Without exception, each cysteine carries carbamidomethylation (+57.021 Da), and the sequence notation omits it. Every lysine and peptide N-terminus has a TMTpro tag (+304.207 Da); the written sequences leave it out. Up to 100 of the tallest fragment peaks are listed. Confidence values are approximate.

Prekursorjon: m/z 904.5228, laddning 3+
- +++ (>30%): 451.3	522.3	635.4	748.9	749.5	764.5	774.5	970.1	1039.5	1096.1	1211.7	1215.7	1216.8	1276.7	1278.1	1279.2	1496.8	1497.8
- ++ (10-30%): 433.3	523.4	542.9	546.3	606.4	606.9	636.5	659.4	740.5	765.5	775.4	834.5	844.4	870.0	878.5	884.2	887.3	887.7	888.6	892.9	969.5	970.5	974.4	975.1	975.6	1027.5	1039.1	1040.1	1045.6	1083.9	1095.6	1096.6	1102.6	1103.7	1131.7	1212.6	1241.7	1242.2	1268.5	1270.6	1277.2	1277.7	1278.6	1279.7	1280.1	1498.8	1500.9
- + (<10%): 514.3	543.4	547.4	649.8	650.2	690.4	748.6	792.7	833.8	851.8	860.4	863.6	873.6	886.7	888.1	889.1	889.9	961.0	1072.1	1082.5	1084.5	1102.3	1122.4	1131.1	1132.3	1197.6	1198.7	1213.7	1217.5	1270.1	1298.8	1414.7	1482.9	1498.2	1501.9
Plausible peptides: {"QILDIGTGLPTSPNVHEIAK": "99%"}
Modifications: only the fixed ones | Elemental formula: C109[13C]14H205N27[15N]4O36 | Cleavages seen: 14 of 19 | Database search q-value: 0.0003 | From protein: SAM-dependent methyltransferase (KY5_7753, A0A291QM27) | Stretches of unproven order: G6-T7, P10-T11, P13-H16
Peak identities: y(1) (451.3) | y(2) (522.3) | y(3) (635.4) | y(4) (764.5) | y(8) (1211.7) | y(8)++ (606.4) | y(9) (1298.8) | y(9)++ (649.8) | y(11) (1496.8) | y(11)++ (748.9) | y(13)++ (834.5) | y(16)++ (970.1) | y(18)++ (1083.9) | b(1) (433.3) | b(2) (546.3) | b(3) (659.4) | b(4) (774.5) | b(5) (887.7) | b(7) (1045.6) | b(8) (1102.6) | b(9) (1215.7) | b(12) (1500.9) | b(16)++ (974.4) | b(17)++ (1039.5) | b(18)++ (1096.1) | b(12)-H2O (1482.9) | y(2) isotope (523.4) | b(2) isotope (547.4) | y(3) isotope (636.5) | y(4) isotope (765.5) | b(4) isotope (775.4) | b(8) isotope (1103.7) | y(8) isotope (1212.6) | b(12) isotope (1501.9)

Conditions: The analysed material came from Streptomyces formicae. Biomass from SFM agar (5 days, cellophane) lysed in SDS, chloroform/methanol precipitation, trypsin digestion in SDC, TMT16plex labelling, pooled, high-pH reversed-phase fractionation, LC-MS/MS on Orbitrap Eclipse. Experimental condition: material: whole-cell biomass; medium: SFM agar; time: 5 days growth. Digestion was done with trypsin. Instrument: Orbitrap Eclipse (fragmentation by CID). Fragments were measured at unit resolution, so match them within 0.5 m/z.